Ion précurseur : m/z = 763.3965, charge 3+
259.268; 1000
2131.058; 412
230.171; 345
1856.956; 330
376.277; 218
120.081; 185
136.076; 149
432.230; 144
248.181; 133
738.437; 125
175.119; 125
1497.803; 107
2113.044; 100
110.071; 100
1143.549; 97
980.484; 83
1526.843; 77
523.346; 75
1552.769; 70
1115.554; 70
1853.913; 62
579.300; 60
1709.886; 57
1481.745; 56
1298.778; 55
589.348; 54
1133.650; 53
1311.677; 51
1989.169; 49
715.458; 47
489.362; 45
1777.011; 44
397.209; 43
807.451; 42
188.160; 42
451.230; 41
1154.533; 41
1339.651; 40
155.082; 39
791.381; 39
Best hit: no reliable match
Precursor neutral mass: 2287.168 Da

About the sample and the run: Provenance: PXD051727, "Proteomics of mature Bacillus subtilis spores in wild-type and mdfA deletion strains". Source species: Bacillus subtilis PY79. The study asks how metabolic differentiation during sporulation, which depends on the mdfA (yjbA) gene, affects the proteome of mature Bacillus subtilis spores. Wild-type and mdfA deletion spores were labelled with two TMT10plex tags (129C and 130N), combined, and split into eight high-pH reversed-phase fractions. Recorded for this sample: strain: PY79; material: mature spores; extract: high pH reversed-phase peptide fraction; fraction: 6. Digested with trypsin. The spectra were recorded on Orbitrap Fusion.